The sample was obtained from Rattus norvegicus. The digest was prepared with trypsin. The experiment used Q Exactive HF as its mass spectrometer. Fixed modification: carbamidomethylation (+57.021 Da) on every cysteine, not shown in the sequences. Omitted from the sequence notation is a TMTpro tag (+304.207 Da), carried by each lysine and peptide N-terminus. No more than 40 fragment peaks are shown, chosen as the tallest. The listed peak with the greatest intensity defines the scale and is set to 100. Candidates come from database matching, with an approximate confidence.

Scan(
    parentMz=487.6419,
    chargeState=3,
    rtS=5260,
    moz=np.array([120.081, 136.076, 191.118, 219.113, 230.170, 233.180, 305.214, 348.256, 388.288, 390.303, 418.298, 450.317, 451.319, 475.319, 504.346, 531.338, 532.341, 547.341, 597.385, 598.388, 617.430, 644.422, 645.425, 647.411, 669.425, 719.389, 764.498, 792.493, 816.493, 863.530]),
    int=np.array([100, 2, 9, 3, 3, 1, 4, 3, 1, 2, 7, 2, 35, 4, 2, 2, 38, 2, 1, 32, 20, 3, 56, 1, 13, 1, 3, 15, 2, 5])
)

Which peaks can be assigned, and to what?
{"451.319": "y1 +K", "598.388": "y2 +F", "669.425": "y3 +A", "816.493": "y4 +F", "418.298": "b1 +I", "475.319": "b2 +G", "532.341": "b3 +G", "645.425": "b4 +I", "792.493": "b5 +F", "863.530": "b6 +A", "390.303": "a1", "504.346": "a3", "617.430": "a4", "764.498": "a5", "191.118": "internal FA-CO", "219.113": "internal FA", "120.081": "imm(F)", "305.214": "tag ion"}

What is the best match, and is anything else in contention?
IGGIFAFK (high)

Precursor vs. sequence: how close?
From the calculated m/z, 487.6422, an error of -0.6 ppm follows.